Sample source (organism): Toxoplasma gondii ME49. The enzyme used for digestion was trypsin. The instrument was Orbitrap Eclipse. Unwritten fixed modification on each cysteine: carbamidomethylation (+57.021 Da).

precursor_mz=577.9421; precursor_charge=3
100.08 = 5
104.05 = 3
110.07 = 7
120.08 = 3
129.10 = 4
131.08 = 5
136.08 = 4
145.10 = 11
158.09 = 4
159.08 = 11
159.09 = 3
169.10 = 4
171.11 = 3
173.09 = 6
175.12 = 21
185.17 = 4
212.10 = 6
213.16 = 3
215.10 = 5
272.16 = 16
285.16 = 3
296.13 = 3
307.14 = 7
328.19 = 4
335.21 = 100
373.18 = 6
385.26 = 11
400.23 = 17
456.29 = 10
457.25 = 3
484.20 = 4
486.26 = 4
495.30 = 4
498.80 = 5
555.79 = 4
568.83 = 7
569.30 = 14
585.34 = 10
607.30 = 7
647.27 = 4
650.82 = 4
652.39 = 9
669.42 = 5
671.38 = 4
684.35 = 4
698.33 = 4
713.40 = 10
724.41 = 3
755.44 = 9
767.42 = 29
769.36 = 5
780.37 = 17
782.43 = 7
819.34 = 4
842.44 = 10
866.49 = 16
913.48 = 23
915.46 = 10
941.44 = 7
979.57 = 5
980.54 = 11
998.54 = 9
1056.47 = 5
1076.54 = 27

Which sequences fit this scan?
ATGMASHYAEQEAPLR
Est. probability: 0.99
Alternative assignments: none found

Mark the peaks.
1076.54 → y(9)
913.48 → y(8)
175.12 → y(1)
780.37 → y(14) 2+
385.26 → y(3)
145.10 → a(2)
842.44 → y(7)
713.40 → y(6)
456.29 → y(4)
585.34 → y(5)
110.07 → immonium H
607.30 → y(10) 2+
173.09 → b(2)
212.10 → b(3)-H2O
136.08 → immonium Y
158.09 → y(1)-NH3
819.34 → b(8)
650.82 → y(11) 2+
104.05 → immonium M
296.13 → ASH internal

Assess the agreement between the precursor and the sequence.
theoretical_mz=577.9421; error=-0.1 ppm.

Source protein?
FUSE-binding protein 2 / KH-type splicing regulatory protein (FUBP2, A0A125YI48), residues 99 to 114.

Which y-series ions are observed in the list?
y1, y3, y4, y5, y6, y7, y8, y9, y10, y11 and y14.